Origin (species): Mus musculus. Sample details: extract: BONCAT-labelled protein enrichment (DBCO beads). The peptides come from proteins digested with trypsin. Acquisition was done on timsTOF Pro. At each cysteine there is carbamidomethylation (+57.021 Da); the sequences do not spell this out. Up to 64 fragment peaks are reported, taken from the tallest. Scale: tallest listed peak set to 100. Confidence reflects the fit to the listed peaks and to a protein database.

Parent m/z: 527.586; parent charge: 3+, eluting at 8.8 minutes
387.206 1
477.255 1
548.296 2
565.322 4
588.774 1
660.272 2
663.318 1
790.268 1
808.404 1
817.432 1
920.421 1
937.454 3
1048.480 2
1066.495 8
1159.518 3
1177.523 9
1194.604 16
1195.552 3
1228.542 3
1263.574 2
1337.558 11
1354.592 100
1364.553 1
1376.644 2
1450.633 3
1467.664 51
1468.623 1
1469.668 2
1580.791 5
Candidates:
* ILCQEEQDAYRR, probability 99%
Modified residues: only the fixed ones
Formula: C65H105N21O23S
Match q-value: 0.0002
Source protein: Lys-63-specific deubiquitinase BRCC36 (Brcc3, P46737)
Protein positions: 213-224
Organism: Mus musculus
Precursor neutral mass: 1579.736 Da
Peak annotations: b3+ = 387.21 | y3-NH3+ = 477.26 | y4-NH3+ = 548.30 | y4+ = 565.32 | y9-H2O++ = 588.77 | y5-NH3+ = 663.32 | y6+ = 808.40 | y7-NH3+ = 920.42 | y7+ = 937.45 | y8-H2O+ = 1048.48 | y8+ = 1066.50 | y9-NH3+ = 1177.52 | y10-NH3+ = 1337.56 | y10+ = 1354.59 | y11-NH3+ = 1450.63 | y11+ = 1467.66